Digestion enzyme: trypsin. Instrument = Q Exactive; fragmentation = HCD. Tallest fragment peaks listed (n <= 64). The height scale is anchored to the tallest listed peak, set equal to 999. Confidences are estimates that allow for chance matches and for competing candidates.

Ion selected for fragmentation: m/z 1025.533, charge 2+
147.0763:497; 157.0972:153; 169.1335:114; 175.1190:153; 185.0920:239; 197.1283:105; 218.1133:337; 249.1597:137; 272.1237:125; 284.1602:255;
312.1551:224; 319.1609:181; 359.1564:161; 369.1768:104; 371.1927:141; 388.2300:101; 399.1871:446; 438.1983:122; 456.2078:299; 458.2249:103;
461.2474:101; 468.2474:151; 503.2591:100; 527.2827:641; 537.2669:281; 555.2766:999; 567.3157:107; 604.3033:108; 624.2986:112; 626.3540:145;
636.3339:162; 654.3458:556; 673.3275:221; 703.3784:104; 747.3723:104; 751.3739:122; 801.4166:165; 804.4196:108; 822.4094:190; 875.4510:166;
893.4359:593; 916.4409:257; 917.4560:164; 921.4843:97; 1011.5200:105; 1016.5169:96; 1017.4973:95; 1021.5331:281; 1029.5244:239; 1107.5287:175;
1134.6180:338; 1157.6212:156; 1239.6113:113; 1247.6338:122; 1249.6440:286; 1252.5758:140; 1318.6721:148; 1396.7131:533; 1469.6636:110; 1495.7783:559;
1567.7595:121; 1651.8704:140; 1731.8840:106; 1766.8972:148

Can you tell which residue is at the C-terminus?
Glutamine, written Q.

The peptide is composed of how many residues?
Peptide length = 20 residues.

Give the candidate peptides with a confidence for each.
SPVDGVVFDLKPTATGFTAQ
How sure: high

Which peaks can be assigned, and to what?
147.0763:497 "y1"; 157.0972:153 "a2"; 169.1335:114 "PV-28 internal"; 175.1190:153 "?"; 185.0920:239 "b2"; 197.1283:105 "PV internal"; 218.1133:337 "y2"; 249.1597:137 "?"; 272.1237:125 "VDG internal"; 284.1602:255 "b3";
312.1551:224 "PVD internal"; 319.1609:181 "y3"; 359.1564:161 "?"; 369.1768:104 "PVDG internal"; 371.1927:141 "a4"; 388.2300:101 "?"; 399.1871:446 "b4"; 438.1983:122 "b5-18"; 456.2078:299 "b5"; 458.2249:103 "?";
461.2474:101 "?"; 468.2474:151 "PVDGV internal"; 503.2591:100 "?"; 527.2827:641 "a6"; 537.2669:281 "b6-18"; 555.2766:999 "b6"; 567.3157:107 "PVDGVV internal"; 604.3033:108 "?"; 624.2986:112 "y6"; 626.3540:145 "a7";
636.3339:162 "b7-18"; 654.3458:556 "b7"; 673.3275:221 "?"; 703.3784:104 "?"; 747.3723:104 "?"; 751.3739:122 "?"; 801.4166:165 "b8"; 804.4196:108 "?"; 822.4094:190 "?"; 875.4510:166 "?";
893.4359:593 "y9"; 916.4409:257 "b9"; 917.4560:164 "?"; 921.4843:97 "?"; 1011.5200:105 "b10-18"; 1016.5169:96 "prec-18(2+)"; 1017.4973:95 "?"; 1021.5331:281 "y10"; 1029.5244:239 "b10"; 1107.5287:175 "?";
1134.6180:338 "y11"; 1157.6212:156 "b11"; 1239.6113:113 "?"; 1247.6338:122 "?"; 1249.6440:286 "y12"; 1252.5758:140 "?"; 1318.6721:148 "?"; 1396.7131:533 "y13"; 1469.6636:110 "?"; 1495.7783:559 "y14";
1567.7595:121 "?"; 1651.8704:140 "y16"; 1731.8840:106 "b17"; 1766.8972:148 "y17"

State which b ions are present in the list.
b2, b3, b4, b5, b6, b7, b8, b9, b10, b11 and b17.

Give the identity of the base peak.
Peak at m/z 555.2766, assigned b6: the first 6 residues (SPVDGV), charge 1+.